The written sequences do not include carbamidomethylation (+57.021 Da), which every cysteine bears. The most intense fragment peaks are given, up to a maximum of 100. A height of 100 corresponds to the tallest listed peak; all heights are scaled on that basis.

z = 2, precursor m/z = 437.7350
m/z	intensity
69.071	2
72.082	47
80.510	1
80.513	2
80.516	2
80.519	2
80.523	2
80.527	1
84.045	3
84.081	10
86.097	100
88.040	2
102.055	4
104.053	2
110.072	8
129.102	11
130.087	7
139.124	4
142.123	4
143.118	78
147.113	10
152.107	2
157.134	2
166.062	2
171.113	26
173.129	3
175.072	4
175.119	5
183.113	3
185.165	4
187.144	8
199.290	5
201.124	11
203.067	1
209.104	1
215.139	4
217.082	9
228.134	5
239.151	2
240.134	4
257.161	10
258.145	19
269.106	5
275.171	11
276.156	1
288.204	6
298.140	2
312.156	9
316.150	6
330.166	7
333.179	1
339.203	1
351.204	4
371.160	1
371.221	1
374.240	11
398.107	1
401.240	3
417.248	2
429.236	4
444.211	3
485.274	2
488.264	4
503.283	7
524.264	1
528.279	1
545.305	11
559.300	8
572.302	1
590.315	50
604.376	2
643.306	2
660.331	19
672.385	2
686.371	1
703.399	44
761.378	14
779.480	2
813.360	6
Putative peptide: LTDQELR
Conf.: 99%
Formula: C36H63N11O14
Theoretical neutral mass: 873.4556 Da
Mass error: -0.2 ppm
Backbone bonds with an ion: 6 of 6
Precursor neutral mass: 873.455 Da
Stretches of unproven order: none
Identified fragments: 175.119 = y1, 288.204 = y2, 417.248 = y3, 545.305 = y4, 660.331 = y5, 761.378 = y6, 215.139 = b2, 330.166 = b3, 528.279 = y4-NH3, 643.306 = y5-NH3, 312.156 = b3-H2O, 187.144 = a2, 84.045 = immonium E-H2O, 86.097 = immonium L/I, 88.040 = immonium D, 102.055 = immonium E
Probable second peptide in the scan: DSIAHGFK (2+), giving 147.113 = y1, 203.067 = b2, 316.150 = b3, 351.204 = y3, 488.264 = y4, 559.300 = y5, 672.385 = y6

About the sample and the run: Sample conditions: organism: Treponema phagedenis; material: cell pellet. The protease here was trypsin. Instrument = Q Exactive.